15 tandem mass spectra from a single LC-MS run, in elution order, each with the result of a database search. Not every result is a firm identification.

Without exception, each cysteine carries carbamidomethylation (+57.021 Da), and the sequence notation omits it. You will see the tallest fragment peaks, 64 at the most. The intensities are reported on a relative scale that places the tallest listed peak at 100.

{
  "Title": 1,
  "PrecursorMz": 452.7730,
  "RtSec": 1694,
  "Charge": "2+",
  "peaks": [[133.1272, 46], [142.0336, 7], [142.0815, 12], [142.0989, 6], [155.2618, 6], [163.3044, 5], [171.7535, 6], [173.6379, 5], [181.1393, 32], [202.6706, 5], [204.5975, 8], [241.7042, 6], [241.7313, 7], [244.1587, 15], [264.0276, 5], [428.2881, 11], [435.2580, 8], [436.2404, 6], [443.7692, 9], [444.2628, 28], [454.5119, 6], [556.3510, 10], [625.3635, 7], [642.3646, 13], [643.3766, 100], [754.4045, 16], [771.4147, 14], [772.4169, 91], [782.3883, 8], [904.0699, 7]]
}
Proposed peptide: K[+4.0251]ESQK[+4.0251]DR[+6.0201]
Estimated confidence: 0.99
Other possibilities: none
Elemental formula: C29[13C]6H55[2H]8N13O14
Bond coverage: 5 of 6
Protein match: SERPINE1 mRNA-binding protein 1 (SERBP1, Q8NC51)
Assignments: 181.1393 = y1 | 244.1587 = b2-18 | 428.2881 = y3 | 443.7692 = prec-18^2 | 444.2628 = prec-17^2 | 556.3510 = y4 | 625.3635 = y5-18 | 643.3766 = y5 | 754.4045 = y6-18 | 772.4169 = y6

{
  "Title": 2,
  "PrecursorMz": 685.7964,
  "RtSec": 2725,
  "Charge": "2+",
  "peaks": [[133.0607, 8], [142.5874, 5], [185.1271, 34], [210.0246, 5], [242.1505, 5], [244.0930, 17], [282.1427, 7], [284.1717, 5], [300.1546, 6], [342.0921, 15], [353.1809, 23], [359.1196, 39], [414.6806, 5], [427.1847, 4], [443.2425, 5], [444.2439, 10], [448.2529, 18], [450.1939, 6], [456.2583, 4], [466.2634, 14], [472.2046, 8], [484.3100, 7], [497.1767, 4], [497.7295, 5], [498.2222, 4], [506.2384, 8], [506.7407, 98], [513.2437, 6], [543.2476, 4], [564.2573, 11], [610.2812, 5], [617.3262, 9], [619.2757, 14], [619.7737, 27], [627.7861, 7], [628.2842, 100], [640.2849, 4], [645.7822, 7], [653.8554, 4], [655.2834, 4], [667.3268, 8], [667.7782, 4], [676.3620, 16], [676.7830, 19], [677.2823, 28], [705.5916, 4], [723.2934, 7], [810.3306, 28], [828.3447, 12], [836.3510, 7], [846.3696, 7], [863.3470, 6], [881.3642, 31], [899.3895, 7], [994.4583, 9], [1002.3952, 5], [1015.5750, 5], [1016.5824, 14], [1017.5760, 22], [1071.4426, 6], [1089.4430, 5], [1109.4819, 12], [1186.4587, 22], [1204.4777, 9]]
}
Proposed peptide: DQDLASCDR[+10.0083]DR[+10.0083]
Estimated confidence: 0.99
Other possibilities: none
Elemental formula: C38[13C]12H83N11[15N]8O23S
Bond coverage: 8 of 10
Protein match: Putative RNA-binding protein Luc7-like 2 (LUC7L2, Q9Y383)
Assignments: 185.1271 = y1 | 244.0930 = b2 | 282.1427 = y2-18 | 300.1546 = y2 | 342.0921 = b3-17 | 359.1196 = b3 | 414.6806 = y6^2 | 448.2529 = y3-18 | 450.1939 = y7^2 | 466.2634 = y3 | 472.2046 = b4 | 506.7407 = y8^2 | 564.2573 = y9^2 | 619.2757 = y10-18^2 | 619.7737 = y10-17^2 | 628.2842 = y10^2 | 677.2823 = prec-17^2 | 899.3895 = y7 | 994.4583 = y8-18 | 1071.4426 = b9 | 1109.4819 = y9-18 | 1186.4587 = b10

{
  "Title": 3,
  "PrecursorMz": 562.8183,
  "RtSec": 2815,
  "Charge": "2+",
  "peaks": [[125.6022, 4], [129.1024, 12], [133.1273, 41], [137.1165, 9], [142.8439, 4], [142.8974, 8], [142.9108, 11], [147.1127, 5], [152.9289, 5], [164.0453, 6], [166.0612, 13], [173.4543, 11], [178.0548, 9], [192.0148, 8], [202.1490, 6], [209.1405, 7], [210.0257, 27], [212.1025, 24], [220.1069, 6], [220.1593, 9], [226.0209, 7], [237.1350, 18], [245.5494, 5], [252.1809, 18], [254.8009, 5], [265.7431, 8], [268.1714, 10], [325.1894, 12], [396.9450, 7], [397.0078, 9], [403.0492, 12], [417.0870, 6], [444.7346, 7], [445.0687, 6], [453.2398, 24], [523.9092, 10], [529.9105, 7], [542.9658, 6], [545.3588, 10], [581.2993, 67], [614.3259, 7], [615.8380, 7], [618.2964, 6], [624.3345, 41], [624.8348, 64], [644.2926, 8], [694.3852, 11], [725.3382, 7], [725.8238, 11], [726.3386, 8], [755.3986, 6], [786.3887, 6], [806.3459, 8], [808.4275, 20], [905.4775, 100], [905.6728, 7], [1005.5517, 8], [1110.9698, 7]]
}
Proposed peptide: SK[+4.0251]PNLPSESR[+6.0201]
Estimated confidence: 0.99
Other possibilities: none
Elemental formula: C40[13C]6H75[2H]4N15O17
Bond coverage: 5 of 9
Protein match: Serine/arginine-rich splicing factor 4 (SRSF4, Q08170)
Assignments: 202.1490 = b2-18 | 220.1593 = b2 | 268.1714 = y2 | 325.1894 = PNL internal | 444.7346 = y8-17^2 | 453.2398 = y8^2 | 581.2993 = y5 | 694.3852 = y6 | 808.4275 = y7 | 905.4775 = y8

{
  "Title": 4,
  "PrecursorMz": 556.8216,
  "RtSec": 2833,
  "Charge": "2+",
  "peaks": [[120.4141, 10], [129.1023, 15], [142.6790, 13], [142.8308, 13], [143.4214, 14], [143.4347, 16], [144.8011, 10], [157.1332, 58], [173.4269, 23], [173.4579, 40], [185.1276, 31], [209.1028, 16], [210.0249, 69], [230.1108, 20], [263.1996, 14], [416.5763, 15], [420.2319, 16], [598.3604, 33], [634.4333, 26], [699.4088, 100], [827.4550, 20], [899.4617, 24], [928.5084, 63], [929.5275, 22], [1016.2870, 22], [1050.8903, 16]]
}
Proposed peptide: ALTQTGGPHVK[+4.0251]
Estimated confidence: 0.80
Other possibilities: none
Assignments: 157.1332 = a2 | 185.1276 = b2 | 230.1108 = TQ internal | 598.3604 = y6 | 699.4088 = y7 | 827.4550 = y8 | 928.5084 = y9

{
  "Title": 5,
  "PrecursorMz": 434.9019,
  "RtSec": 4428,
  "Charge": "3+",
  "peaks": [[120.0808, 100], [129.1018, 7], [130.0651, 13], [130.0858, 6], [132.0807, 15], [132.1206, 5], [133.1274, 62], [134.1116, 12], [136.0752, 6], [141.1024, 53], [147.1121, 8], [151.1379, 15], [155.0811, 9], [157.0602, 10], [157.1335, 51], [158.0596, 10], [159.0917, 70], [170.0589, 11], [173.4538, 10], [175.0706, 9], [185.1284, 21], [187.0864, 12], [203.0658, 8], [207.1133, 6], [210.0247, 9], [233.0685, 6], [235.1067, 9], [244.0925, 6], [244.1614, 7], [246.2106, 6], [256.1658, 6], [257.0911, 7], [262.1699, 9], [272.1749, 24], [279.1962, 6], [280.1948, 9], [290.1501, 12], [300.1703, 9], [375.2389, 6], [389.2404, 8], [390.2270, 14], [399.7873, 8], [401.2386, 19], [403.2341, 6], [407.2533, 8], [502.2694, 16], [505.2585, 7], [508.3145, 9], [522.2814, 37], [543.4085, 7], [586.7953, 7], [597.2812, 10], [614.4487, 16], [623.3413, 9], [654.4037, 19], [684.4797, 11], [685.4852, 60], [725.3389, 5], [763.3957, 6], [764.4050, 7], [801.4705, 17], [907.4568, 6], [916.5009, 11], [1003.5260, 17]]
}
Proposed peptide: LWSDFK[+4.0251]DQQK[+4.0251]
Estimated confidence: 0.99
Other possibilities: none
Elemental formula: C59H79[2H]8N15O18
Bond coverage: 8 of 9
Protein match: Probable ATP-dependent RNA helicase DDX46 (DDX46, Q7L014)
Assignments: 120.0808 = imm. F | 133.1274 = y1-18 | 134.1116 = y1-17 | 151.1379 = y1 | 159.0917 = imm. W | 175.0706 = SD-28 internal | 203.0658 = SD internal | 244.0925 = DQ internal | 262.1699 = y2-17 | 272.1749 = a2 | 279.1962 = y2 | 280.1948 = FK[+4.0251] internal | 300.1703 = b2 | 390.2270 = y3-17 | 401.2386 = y6^2 | 407.2533 = y3 | 502.2694 = y8^2 | 505.2585 = y4-17 | 522.2814 = y4 | 586.7953 = y9-17^2 | 654.4037 = y5 | 801.4705 = y6 | 916.5009 = y7 | 1003.5260 = y8

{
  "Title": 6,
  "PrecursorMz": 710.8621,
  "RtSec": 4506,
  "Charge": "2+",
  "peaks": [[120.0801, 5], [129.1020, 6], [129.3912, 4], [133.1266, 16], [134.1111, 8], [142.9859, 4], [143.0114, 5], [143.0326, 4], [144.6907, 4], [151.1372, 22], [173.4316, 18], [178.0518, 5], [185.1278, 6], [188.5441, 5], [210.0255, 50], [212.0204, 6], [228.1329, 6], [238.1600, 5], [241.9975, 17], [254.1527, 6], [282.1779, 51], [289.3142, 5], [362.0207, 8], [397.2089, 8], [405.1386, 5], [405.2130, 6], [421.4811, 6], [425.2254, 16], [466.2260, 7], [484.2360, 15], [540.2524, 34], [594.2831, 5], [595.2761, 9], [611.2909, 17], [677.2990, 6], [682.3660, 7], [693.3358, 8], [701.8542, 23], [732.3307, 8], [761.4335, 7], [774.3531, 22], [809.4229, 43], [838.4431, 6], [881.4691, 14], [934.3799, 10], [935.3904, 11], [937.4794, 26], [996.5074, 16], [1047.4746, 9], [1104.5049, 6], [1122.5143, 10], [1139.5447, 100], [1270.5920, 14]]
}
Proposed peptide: R[+6.0201]FDDAVVQSDMK[+4.0251]
Estimated confidence: 0.99
Other possibilities: none
Elemental formula: C53[13C]6H91[2H]4N17O21S
Bond coverage: 8 of 11
Protein match: Heat shock cognate 71 kDa protein (HSPA8, P11142)
Assignments: 120.0801 = imm. F | 133.1266 = y1-18 | 134.1111 = y1-17 | 151.1372 = y1 | 228.1329 = VQ internal | 282.1779 = y2 | 397.2089 = y3 | 405.2130 = b7^2 | 425.2254 = b3 | 466.2260 = y4-18 | 484.2360 = y4 | 540.2524 = b4 | 594.2831 = y5-18 | 595.2761 = y5-17 | 611.2909 = b5 | 693.3358 = b6-17 | 701.8542 = prec-18^2 | 809.4229 = b7 | 881.4691 = y8 | 937.4794 = b8 | 996.5074 = y9 | 1122.5143 = b10-17 | 1139.5447 = b10 | 1270.5920 = b11

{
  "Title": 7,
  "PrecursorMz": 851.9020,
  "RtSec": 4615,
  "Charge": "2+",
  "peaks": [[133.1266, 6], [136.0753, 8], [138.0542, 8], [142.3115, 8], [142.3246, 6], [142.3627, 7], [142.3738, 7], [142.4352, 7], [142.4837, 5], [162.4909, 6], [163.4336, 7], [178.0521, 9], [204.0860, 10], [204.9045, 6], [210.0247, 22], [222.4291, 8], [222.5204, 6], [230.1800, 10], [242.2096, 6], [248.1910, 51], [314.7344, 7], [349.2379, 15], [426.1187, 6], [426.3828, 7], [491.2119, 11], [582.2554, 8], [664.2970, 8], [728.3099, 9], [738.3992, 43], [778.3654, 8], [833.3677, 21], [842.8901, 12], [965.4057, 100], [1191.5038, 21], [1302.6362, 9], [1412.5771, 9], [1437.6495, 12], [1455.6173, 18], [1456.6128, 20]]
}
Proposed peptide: NR[+6.0201]EEEWDPEYTPK[+4.0251]
Estimated confidence: 0.80
Other possibilities: none
Assignments: 133.1266 = y1-18 | 136.0753 = imm. Y | 230.1800 = y2-18 | 248.1910 = y2 | 349.2379 = y3 | 491.2119 = PEYT internal | 664.2970 = b5 | 728.3099 = b11^2 | 738.3992 = y6 | 842.8901 = prec-18^2 | 965.4057 = b7 | 1191.5038 = b9 | 1455.6173 = b11 | 1456.6128 = b11 13C

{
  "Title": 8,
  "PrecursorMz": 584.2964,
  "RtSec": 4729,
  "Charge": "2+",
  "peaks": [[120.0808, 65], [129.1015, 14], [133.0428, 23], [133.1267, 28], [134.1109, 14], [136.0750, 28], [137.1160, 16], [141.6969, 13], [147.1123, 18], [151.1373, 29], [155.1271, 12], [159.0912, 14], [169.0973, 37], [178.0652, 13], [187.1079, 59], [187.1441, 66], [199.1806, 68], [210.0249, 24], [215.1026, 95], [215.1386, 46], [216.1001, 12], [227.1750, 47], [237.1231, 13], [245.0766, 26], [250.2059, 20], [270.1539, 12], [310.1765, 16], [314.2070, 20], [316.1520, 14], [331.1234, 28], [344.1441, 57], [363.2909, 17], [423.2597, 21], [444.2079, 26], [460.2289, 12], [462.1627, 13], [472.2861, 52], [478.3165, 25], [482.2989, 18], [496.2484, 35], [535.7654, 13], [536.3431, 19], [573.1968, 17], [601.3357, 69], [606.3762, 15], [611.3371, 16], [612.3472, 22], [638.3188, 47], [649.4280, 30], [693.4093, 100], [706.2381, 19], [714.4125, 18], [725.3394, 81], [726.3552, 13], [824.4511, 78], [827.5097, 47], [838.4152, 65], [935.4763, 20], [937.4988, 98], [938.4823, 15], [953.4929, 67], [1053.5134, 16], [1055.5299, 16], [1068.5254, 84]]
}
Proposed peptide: VDEMSQDIVK[+4.0251]
Estimated confidence: 0.99
Other possibilities: none
Elemental formula: C48H78[2H]4N12O19S
Bond coverage: 9 of 9
Protein match: Eukaryotic translation initiation factor 3 subunit H (EIF3H, O15372)
Assignments: 133.1267 = y1-18 | 134.1109 = y1-17 | 151.1373 = y1 | 187.1079 = a2 | 215.1026 = b2 | 250.2059 = y2 | 316.1520 = a3 | 331.1234 = SQD internal | 344.1441 = b3 | 363.2909 = y3 | 444.2079 = SQDI internal | 462.1627 = MSQD internal | 478.3165 = y4 | 606.3762 = y5 | 693.4093 = y6 | 824.4511 = y7 | 935.4763 = y8-18 | 953.4929 = y8 | 1068.5254 = y9

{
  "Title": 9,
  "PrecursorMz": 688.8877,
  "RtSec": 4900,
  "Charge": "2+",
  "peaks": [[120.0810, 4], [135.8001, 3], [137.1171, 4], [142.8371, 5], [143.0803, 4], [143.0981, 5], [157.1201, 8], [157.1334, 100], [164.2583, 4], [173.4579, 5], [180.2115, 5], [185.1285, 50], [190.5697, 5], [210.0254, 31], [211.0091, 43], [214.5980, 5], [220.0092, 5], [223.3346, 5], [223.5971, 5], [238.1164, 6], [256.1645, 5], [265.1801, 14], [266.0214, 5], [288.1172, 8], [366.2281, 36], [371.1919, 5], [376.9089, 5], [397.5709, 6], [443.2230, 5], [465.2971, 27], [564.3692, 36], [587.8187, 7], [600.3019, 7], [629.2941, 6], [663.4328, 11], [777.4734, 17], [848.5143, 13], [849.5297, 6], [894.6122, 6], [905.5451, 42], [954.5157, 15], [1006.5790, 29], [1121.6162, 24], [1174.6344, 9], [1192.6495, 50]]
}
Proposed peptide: AIADTGANVVVTGGK[+4.0251]
Estimated confidence: 0.99
Other possibilities: none
Elemental formula: C58H97[2H]4N17O21
Bond coverage: 11 of 14
Protein match: T-complex protein 1 subunit theta (CCT8, P50990)
Assignments: 157.1334 = a2 | 185.1285 = b2 | 256.1645 = b3 | 265.1801 = y3 | 288.1172 = ADT internal | 366.2281 = y4 | 371.1919 = b4 | 465.2971 = y5 | 564.3692 = y6 | 587.8187 = y13-18^2 | 600.3019 = b7 | 663.4328 = y7 | 777.4734 = y8 | 848.5143 = y9 | 905.5451 = y10 | 1006.5790 = y11 | 1121.6162 = y12 | 1174.6344 = y13-18 | 1192.6495 = y13

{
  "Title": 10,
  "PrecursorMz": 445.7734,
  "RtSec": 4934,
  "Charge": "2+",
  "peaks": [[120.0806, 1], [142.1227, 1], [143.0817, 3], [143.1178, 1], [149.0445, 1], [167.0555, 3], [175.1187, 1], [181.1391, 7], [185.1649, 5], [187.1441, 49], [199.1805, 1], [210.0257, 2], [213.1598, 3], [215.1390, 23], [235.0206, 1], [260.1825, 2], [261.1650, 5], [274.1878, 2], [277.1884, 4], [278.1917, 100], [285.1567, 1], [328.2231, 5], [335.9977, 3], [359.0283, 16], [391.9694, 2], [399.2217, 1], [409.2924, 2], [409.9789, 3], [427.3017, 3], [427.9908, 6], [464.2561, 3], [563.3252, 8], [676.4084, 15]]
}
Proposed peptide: TLLVADPR[+6.0201]
Estimated confidence: 0.99
Other possibilities: none
Elemental formula: C33[13C]6H69N11O12
Bond coverage: 5 of 7
Protein match: Small ribosomal subunit protein uS9 (RPS16, P62249)
Assignments: 181.1391 = y1 | 185.1649 = LV-28 internal | 187.1441 = a2 | 213.1598 = LV internal | 215.1390 = b2 | 260.1825 = y2-18 | 261.1650 = y2-17 | 278.1917 = y2 | 328.2231 = b3 | 399.2217 = LVAD internal | 464.2561 = y4 | 563.3252 = y5 | 676.4084 = y6

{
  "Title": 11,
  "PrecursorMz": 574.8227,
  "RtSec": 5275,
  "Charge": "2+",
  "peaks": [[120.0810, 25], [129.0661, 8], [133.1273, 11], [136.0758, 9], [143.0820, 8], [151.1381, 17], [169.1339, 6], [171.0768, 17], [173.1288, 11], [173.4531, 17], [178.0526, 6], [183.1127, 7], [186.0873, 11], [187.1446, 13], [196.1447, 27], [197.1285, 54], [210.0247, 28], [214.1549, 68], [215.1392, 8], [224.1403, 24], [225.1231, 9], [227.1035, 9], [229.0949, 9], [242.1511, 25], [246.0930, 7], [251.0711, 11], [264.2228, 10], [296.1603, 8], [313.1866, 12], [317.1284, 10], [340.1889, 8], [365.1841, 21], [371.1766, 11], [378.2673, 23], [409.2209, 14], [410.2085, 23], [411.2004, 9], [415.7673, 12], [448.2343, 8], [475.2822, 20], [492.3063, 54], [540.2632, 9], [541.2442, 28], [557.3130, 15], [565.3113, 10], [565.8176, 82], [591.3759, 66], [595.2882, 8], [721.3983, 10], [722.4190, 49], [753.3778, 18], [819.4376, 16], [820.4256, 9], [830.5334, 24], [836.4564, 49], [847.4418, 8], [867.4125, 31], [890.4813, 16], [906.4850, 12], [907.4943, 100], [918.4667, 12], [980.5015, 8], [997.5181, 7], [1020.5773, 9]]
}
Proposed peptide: QLANMVNNLK[+4.0251]
Estimated confidence: 0.99
Other possibilities: none
Elemental formula: C48H81[2H]4N15O15S
Bond coverage: 9 of 9
Protein match: E3 ubiquitin-protein ligase TRIM21 (TRIM21, P19474)
Assignments: 133.1273 = y1-18 | 151.1381 = y1 | 186.0873 = AN internal | 214.1549 = a2 | 224.1403 = b2-18 | 225.1231 = b2-17 | 229.0949 = NN internal | 242.1511 = b2 | 246.0930 = NM internal | 264.2228 = y2 | 296.1603 = b3-17 | 313.1866 = b3 | 317.1284 = ANM internal | 378.2673 = y3 | 409.2209 = b4-18 | 410.2085 = b4-17 | 475.2822 = y4-17 | 492.3063 = y4 | 540.2632 = b5-18 | 541.2442 = b5-17 | 565.8176 = prec-18^2 | 591.3759 = y5 | 722.4190 = y6 | 753.3778 = b7-18 | 819.4376 = y7-17 | 836.4564 = y7 | 867.4125 = b8-18 | 890.4813 = y8-17 | 907.4943 = y8 | 980.5015 = b9-18 | 1020.5773 = y9

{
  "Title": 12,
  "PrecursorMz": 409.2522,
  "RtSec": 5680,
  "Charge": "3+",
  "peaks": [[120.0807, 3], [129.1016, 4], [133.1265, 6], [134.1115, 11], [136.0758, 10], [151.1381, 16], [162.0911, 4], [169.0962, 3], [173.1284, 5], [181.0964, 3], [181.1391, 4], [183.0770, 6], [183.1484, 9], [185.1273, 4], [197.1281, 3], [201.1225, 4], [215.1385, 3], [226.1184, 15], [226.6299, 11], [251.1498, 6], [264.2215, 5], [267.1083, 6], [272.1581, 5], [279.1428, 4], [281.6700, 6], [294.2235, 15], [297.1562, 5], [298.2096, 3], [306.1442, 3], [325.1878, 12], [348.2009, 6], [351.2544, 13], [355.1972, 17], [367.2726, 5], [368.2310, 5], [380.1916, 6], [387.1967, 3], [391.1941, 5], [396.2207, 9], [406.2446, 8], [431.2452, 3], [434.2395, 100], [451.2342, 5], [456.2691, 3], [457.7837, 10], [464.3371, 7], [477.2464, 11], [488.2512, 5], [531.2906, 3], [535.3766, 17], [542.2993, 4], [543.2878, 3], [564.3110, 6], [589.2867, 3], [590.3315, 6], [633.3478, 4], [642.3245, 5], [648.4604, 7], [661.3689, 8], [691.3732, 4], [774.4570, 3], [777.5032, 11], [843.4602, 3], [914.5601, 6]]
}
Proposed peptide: TPLHEIALSIK[+4.0251]
Estimated confidence: 0.99
Other possibilities: none
Elemental formula: C56H92[2H]4N14O16
Bond coverage: 8 of 10
Protein match: ATP-dependent RNA helicase A (DHX9, Q08211)
Assignments: 133.1265 = y1-18 | 134.1115 = y1-17 | 151.1381 = y1 | 181.0964 = b2-18 | 264.2215 = y2 | 272.1581 = ALS internal | 348.2009 = PLH internal | 351.2544 = y3 | 380.1916 = LHE internal | 431.2452 = b4-18 | 457.7837 = y8^2 | 464.3371 = y4 | 477.2464 = PLHE internal | 535.3766 = y5 | 590.3315 = PLHEI internal | 648.4604 = y6 | 661.3689 = PLHEIA internal | 691.3732 = b6 | 777.5032 = y7 | 914.5601 = y8

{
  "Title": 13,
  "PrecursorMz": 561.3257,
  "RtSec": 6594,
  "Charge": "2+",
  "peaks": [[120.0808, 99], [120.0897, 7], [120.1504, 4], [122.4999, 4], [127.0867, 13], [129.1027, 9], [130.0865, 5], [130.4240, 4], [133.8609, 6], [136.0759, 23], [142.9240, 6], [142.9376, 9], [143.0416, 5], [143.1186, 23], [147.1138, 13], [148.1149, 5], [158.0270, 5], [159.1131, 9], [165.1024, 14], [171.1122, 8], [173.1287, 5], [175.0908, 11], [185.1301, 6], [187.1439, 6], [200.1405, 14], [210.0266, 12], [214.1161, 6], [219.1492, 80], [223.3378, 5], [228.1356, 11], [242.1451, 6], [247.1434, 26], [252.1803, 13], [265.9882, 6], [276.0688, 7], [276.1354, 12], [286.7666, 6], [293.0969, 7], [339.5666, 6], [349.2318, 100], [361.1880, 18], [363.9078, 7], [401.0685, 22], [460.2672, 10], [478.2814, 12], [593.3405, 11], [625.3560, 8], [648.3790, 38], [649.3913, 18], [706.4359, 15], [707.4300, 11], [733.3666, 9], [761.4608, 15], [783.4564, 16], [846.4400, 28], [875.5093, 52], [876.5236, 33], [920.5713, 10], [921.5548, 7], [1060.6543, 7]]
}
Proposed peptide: FVNLGIEPPK[+8.0142]
Estimated confidence: 0.99
Other possibilities: none
Elemental formula: C47[13C]6H84N10[15N]2O14
Bond coverage: 6 of 9
Protein match: 26S proteasome regulatory subunit 7 (PSMC2, P35998)
Assignments: 120.0808 = imm. F | 143.1186 = LG-28 internal | 171.1122 = LG internal | 200.1405 = NL-28 internal | 219.1492 = a2 | 228.1356 = NL internal | 247.1434 = b2 | 252.1803 = y2 | 349.2318 = y3 | 361.1880 = b3 | 460.2672 = y4-18 | 478.2814 = y4 | 648.3790 = y6 | 761.4608 = y7 | 875.5093 = y8

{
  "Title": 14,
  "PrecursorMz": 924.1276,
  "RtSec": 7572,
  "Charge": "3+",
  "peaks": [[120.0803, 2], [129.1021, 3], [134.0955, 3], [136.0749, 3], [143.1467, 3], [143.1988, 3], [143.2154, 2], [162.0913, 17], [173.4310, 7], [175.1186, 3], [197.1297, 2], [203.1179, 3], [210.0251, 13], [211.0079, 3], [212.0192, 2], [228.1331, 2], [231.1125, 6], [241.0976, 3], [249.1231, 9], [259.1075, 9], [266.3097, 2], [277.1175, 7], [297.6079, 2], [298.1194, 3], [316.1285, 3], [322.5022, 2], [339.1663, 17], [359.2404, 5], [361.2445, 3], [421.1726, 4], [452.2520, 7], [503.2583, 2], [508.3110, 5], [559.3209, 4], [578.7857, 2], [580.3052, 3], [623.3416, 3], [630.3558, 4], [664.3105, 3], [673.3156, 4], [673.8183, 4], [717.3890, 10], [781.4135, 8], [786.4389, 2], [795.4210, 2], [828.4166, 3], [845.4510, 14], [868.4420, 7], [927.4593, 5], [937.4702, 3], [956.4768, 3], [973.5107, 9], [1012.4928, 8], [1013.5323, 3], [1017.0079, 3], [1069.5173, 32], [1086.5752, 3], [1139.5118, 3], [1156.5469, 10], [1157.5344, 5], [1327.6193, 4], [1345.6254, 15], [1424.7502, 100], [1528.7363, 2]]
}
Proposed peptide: none found

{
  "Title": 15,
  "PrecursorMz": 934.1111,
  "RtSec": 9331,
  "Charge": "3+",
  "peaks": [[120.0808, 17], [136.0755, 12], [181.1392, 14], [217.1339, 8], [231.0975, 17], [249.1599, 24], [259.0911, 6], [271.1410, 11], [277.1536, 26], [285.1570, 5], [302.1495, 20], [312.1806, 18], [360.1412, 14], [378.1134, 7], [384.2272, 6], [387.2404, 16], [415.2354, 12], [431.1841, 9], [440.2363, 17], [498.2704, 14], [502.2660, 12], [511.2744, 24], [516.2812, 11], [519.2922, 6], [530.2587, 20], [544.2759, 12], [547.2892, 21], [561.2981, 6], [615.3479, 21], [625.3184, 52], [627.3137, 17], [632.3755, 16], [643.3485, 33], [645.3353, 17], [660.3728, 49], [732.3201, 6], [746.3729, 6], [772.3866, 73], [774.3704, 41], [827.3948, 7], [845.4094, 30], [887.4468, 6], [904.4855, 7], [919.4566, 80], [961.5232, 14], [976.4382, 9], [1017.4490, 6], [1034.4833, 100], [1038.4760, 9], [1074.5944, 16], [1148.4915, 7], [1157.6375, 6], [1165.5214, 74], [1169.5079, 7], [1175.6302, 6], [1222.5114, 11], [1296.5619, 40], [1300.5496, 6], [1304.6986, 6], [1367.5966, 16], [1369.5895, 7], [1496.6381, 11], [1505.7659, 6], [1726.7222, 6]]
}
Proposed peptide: LYVGNIPFGITEEAMMDFFNAQMR[+6.0201]
Estimated confidence: 0.99
Other possibilities: none
Elemental formula: C120[13C]6H188N30O36S3
Bond coverage: 19 of 23
Protein match: Splicing factor U2AF 65 kDa subunit (U2AF2, P26368)
Assignments: 120.0808 = imm. F | 136.0755 = imm. Y | 181.1392 = y1 | 231.0975 = TE internal | 249.1599 = a2 | 259.0911 = EE internal | 271.1410 = VGN internal | 277.1536 = b2 | 285.1570 = GNI internal | 302.1495 = PFG internal | 312.1806 = y2 | 360.1412 = TEE internal | 378.1134 = MMD internal | 415.2354 = b4-18 | 440.2363 = y3 | 511.2744 = y4 | 516.2812 = PFGIT internal | 519.2922 = a5 | 530.2587 = b5-17 | 547.2892 = b5 | 625.3184 = y5 | 632.3755 = a6 | 643.3485 = b6-17 | 660.3728 = b6 | 772.3866 = y6 | 904.4855 = b8 | 919.4566 = y7 | 961.5232 = b9 | 1017.4490 = y8-17 | 1034.4833 = y8 | 1074.5944 = b10 | 1148.4915 = y9-17 | 1157.6375 = b11-18 | 1165.5214 = y9 | 1175.6302 = b11 | 1296.5619 = y10 | 1304.6986 = b12 | 1367.5966 = y11 | 1496.6381 = y12 | 1726.7222 = y14

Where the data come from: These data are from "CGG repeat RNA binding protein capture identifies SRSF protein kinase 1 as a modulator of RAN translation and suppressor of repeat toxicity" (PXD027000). In terms of species, the sample is from Homo sapiens. The study captures proteins bound to CGG repeat RNA inside cells to find regulators of repeat-associated non-AUG (RAN) translation in FXTAS. HEK293T cells were SILAC-labelled, with light cells expressing a PP7-tagged AUG-nLuc control RNA, medium cells a CGG100 repeat RNA and heavy cells a GGGGCC70 repeat RNA. Tagged RNAs were pulled down via FLAG-tagged PP7 coat protein under basal conditions or after thapsigargin-induced stress, in two independent experiments. Triplex SILAC HEK293T, PP7-tagged RNA baits captured with PCP-3xFLAG on M2 FLAG beads; on-bead DTT reduction and trypsin digestion; 50 cm PepMap C18 nano-LC, 180 min gradient; Orbitrap Fusion. Proteolysis: trypsin. Fragmentation by HCD; spectra measured on Orbitrap Fusion.